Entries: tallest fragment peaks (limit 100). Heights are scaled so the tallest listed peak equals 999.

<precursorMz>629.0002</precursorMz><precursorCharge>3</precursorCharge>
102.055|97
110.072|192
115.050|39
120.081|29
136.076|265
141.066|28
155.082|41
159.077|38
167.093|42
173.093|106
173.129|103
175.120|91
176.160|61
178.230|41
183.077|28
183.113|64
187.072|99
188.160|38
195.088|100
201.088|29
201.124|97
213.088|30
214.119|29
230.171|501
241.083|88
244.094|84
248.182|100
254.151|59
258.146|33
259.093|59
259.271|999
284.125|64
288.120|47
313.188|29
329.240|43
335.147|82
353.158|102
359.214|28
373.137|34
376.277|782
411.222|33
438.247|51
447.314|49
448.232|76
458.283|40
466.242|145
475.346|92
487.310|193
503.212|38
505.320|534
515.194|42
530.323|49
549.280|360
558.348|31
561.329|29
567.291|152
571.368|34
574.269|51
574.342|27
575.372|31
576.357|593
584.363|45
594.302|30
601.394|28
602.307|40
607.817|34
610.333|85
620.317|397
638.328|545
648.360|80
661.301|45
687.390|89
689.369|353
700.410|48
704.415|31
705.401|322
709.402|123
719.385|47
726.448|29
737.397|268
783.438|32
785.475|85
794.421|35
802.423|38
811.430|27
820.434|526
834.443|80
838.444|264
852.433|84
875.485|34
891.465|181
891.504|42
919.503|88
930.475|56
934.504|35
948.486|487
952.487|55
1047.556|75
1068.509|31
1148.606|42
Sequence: HGGTITAVTVGGEEAEK[TMT6plex]
How sure: 99%
Mass error: -0.2 ppm; Matched intensity: 70%; Measured neutral mass: 1883.979 Da; Residues the ladder does not order: H1-G2, G3-T4
Peaks accounted for:
| m/z | ion |
|---|---|
| 376.277 | y1 |
| 505.320 | y2 |
| 576.357 | y3 |
| 705.401 | y4 |
| 834.443 | y5 |
| 891.465 | y6 |
| 948.486 | y7 |
| 1047.556 | y8 |
| 1148.606 | y9 |
| 195.088 | b2 |
| 353.158 | b4 |
| 466.242 | b5 |
| 567.291 | b6 |
| 638.328 | b7 |
| 737.397 | b8 |
| 838.444 | b9 |
| 487.310 | y2-H2O |
| 558.348 | y3-H2O |
| 687.390 | y4-H2O |
| 930.475 | y7-H2O |
| 335.147 | b4-H2O |
| 448.232 | b5-H2O |
| 549.280 | b6-H2O |
| 620.317 | b7-H2O |
| 719.385 | b8-H2O |
| 820.434 | b9-H2O |
| 919.503 | b10-H2O |
| 167.093 | a2 |
| 438.247 | a5 |
| 610.333 | a7 |
| 709.402 | a8 |
| 115.050 | int(GG) |
| 141.066 | int(GT-H2O) |
| 155.082 | int(TA-H2O) |
| 159.077 | int(GT) |
| 173.093 | int(TA) |
| 173.129 | int(VT-CO) |
| 183.077 | int(EA-H2O) |
| 183.113 | int(VT-H2O) |
| 187.072 | int(GE) |
| 201.088 | int(EA) |
| 201.124 | int(VT) |
| 214.119 | int(VGG) |
| 241.083 | int(EE-H2O) |
| 244.094 | int(GGE) |
| 258.146 | int(TVG) |
| 259.093 | int(EE) |
| 373.137 | int(GGEE) |
| 102.055 | Imm-E |
| 110.072 | Imm-H |
| 230.171 | whole tag |

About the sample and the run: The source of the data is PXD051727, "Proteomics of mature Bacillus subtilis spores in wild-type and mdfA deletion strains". Organism(s): Bacillus subtilis PY79. Recorded for this sample: strain: PY79; material: mature spores; extract: high pH reversed-phase peptide fraction; fraction: 1. Proteins were digested with trypsin. Acquisition was done on Orbitrap Fusion.